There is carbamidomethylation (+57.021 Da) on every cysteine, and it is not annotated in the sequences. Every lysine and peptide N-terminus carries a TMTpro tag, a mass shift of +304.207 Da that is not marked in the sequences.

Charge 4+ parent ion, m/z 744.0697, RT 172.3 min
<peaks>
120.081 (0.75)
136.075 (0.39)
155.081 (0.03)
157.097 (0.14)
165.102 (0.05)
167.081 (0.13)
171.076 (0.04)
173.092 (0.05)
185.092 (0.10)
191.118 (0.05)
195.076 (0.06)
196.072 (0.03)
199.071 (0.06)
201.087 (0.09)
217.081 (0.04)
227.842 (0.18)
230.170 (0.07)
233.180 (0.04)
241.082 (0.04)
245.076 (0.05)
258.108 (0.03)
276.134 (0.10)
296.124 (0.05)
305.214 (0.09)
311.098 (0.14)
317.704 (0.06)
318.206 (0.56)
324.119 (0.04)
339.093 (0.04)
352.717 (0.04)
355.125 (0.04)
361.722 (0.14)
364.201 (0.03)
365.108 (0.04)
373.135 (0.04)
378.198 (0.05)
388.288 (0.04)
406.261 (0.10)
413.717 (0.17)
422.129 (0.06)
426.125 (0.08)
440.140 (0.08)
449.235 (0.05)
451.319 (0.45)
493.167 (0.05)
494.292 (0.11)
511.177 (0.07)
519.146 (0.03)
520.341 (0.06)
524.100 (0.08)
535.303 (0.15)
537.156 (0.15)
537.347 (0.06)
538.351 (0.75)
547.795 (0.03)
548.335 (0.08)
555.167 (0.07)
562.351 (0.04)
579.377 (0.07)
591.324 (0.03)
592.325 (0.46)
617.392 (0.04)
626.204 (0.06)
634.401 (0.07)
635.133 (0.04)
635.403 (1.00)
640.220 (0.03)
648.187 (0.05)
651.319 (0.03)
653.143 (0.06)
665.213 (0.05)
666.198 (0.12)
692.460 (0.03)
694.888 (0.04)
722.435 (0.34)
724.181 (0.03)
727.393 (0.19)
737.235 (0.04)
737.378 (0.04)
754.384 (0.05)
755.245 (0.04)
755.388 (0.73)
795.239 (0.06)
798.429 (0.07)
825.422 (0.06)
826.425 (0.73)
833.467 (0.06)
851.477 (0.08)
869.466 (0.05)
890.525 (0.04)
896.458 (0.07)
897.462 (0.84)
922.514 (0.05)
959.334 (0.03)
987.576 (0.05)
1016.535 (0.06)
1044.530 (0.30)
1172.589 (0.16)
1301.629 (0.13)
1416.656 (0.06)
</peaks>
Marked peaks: 451.32 = y1 +K, 538.35 = y2 +S, 635.40 = y3 +P, 318.21 = y3++, 722.44 = y4 +S, 361.72 = y4++, 851.48 = y5 +E, 922.51 = y6 +A, 406.26 = b1 +T, 535.30 = b2 +E, 592.33 = b3 +G, 755.39 = b4 +Y, 826.43 = b5 +A, 897.46 = b6 +A, 1044.53 = b7 +F, 1172.59 = b8 +Q, 1301.63 = b9 +E, 1416.66 = b10 +D, 520.34 = y2-H2O, 617.39 = y3-H2O, 352.72 = y4-H2O++, 833.47 = y5-H2O, 737.38 = b4-H2O, 727.39 = a4, 798.43 = a5, 869.47 = a6, 1016.54 = a7, 157.10 = int SP-CO, 167.08 = int SP-H2O, 173.09 = int EA-CO, 185.09 = int SP, 199.07 = int ES-H2O, 201.09 = int EA, 217.08 = int ES, 245.08 = int ED, 258.11 = int QE, 276.13 = int FQ, 355.13 = int QED-H2O, 373.14 = int QED, 120.08 = imm F, 136.08 = imm Y, 305.21 = whole tag
Top hit: TEGYAAFQEDS[Phospho]S[Phospho]GDEAESPSK (confident)
Mods: phosphorylation on S11 and phosphorylation on S12 | Calculated mass: 2972.2499 Da | Backbone bonds with an ion: 16 of 20 | Protein: RalA-binding protein 1 (RALBP1, Q15311) | Residues: 82-102 | Taxon: Homo sapiens

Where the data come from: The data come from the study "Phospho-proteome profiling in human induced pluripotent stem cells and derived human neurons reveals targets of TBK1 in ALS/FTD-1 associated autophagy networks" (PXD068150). Source species: Homo sapiens. The sample: method: TMTpro 18-plex, Orbitrap HCD MS2. Digestion protease: trypsin. Precursors were fragmented using HCD.